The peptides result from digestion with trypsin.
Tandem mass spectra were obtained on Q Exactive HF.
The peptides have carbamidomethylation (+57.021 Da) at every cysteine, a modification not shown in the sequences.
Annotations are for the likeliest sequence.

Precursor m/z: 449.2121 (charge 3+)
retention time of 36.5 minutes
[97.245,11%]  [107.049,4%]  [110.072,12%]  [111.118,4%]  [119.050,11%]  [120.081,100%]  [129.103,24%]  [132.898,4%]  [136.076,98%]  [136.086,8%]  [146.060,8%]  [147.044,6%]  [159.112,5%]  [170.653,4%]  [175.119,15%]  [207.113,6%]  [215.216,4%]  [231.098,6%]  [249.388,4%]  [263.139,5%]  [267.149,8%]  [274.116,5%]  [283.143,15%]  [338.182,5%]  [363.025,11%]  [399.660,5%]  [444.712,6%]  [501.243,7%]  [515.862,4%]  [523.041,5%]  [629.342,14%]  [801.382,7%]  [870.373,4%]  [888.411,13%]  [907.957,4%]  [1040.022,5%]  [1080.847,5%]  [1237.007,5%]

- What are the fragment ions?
  y1 +R 175.119, y2 +Y 338.182, y3 +Y 501.243, y4 +K 629.342, y6 +GD 801.382, y7 +S 888.411, y7²⁺ 444.712, a2 283.143, F immonium 120.081, Y immonium 136.076

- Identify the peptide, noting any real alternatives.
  {"YFFSGDKYYR": 0.99}

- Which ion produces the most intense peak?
  The signal at m/z 120.081 corresponds to F immonium, namely the immonium ion of phenylalanine.

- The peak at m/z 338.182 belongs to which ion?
  Identity of m/z 338.182: y2 - the last 2 residues (YR), charge 1+.

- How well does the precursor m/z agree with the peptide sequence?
  We calculate m/z 449.2119, so the error is +0.4 ppm.

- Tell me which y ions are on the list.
  y1, y2, y3, y4, y6 and y7.